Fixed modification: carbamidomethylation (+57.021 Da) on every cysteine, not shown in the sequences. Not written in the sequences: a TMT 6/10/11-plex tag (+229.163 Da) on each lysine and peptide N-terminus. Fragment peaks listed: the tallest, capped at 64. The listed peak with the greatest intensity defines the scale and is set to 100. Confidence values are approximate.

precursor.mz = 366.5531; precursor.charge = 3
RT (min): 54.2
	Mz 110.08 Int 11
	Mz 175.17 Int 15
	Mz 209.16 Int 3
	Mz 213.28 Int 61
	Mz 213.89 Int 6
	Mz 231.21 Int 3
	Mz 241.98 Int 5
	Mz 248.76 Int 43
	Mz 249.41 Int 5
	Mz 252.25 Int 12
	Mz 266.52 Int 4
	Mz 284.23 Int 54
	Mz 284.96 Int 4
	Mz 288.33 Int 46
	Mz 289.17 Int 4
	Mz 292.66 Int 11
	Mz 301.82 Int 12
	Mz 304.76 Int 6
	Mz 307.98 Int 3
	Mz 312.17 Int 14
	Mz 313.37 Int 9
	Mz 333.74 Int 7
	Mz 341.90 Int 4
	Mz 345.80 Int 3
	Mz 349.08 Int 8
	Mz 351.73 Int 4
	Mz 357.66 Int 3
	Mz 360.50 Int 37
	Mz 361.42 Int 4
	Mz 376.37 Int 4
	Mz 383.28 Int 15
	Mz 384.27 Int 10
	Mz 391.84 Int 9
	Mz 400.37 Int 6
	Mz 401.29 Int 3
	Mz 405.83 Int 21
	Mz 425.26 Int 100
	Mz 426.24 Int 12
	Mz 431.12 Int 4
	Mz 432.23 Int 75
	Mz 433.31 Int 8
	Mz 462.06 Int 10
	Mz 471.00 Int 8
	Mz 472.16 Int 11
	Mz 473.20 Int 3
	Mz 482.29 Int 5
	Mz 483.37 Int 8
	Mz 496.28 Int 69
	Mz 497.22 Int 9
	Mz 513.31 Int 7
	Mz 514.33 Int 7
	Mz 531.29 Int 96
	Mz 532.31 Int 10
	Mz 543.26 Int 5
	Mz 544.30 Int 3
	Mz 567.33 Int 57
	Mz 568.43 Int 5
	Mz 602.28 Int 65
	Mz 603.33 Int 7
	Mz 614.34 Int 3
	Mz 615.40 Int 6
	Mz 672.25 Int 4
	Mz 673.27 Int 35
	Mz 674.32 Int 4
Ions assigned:
  110.08 imm. H
  175.17 y1
  213.28 y3^2
  248.76 y4^2
  284.23 y5^2
  288.33 y2
  292.66 b4-H2O^2
  301.82 b4^2
  333.74 y6^2
  360.50 p-H2O^3
  405.83 b6^2
  425.26 y3
  426.24 y3 isotope
  432.23 b2
  433.31 b2 isotope
  462.06 b7^2
  496.28 y4
  497.22 y4 isotope
  513.31 b3-H2O
  531.29 b3
  532.31 b3 isotope
  567.33 y5
  568.43 y5 isotope
  602.28 b4
  603.33 b4 isotope
  673.27 b5
  674.32 b5 isotope
Call: MAVAAHLR
Estimated confidence: 0.99
Molecular formula: C45[13C]4H85N14[15N]O11S
Error: -0.3 ppm
Matched intensity: 80%
Backbone bonds with an ion: 6 of 7
Source protein: Cation Diffusion Facilitator (PAPYR_8262, A0ABQ8UB49)
Species: Paratrimastix pyriformis
Specificity: one end was not made by the enzyme

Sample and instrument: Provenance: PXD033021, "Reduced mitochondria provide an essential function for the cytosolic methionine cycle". The sample originates from Paratrimastix pyriformis. Experimental condition: material: cells; tmt channels: differential centrifugation subcellular fractions (LOPIT). The peptides result from digestion with trypsin. The mass spectrometer used was Orbitrap Fusion, with CID as the fragmentation method. Fragments were measured at unit resolution, so match them within 0.5 m/z.